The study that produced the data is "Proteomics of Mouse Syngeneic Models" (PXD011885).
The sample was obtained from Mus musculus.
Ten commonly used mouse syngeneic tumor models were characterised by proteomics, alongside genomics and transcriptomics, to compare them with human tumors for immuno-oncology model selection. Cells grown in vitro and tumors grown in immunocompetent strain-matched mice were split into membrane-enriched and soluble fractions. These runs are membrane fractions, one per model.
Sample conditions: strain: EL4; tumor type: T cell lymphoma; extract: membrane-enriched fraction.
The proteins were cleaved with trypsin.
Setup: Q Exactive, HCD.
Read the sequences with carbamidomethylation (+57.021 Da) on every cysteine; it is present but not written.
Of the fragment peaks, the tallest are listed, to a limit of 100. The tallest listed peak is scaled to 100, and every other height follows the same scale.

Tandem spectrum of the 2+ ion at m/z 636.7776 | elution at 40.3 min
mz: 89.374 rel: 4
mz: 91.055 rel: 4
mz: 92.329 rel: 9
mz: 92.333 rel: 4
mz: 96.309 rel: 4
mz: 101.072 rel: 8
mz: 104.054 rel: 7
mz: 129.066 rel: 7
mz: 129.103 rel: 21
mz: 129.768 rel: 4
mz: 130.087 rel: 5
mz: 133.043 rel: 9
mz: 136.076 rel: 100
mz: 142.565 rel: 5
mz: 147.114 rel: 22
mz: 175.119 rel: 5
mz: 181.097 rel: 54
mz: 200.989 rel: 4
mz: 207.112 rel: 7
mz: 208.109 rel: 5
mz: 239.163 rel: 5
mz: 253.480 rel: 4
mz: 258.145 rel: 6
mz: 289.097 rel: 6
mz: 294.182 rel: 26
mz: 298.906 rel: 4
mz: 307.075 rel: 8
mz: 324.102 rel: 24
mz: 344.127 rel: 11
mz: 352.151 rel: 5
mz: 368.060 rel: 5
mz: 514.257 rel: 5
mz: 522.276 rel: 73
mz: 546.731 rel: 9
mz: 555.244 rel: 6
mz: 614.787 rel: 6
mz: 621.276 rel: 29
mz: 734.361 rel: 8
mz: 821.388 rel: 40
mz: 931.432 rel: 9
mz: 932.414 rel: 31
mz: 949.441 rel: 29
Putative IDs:
1) YCQSLSEEEK, firm, 99%
Backbone bonds with an ion: 6 of 9
From protein: Prickle-like protein 1 (Prickle1, Q3U5C7)
Location: 85-94
Protein's organism: Mus musculus
Peaks accounted for: 101.072 (Q immonium) | 129.103 (y1-H2O) | 130.087 (y1-NH3) | 133.043 (C(cam) immonium) | 136.076 (Y immonium) | 147.114 (y1) | 258.145 (y2-H2O) | 289.097 (int(CQ)) | 324.102 (b2) | 546.731 (y9-NH3²⁺) | 555.244 (y9²⁺) | 621.276 (y5) | 734.361 (y6) | 821.388 (y7) | 931.432 (y8-H2O) | 932.414 (y8-NH3) | 949.441 (y8)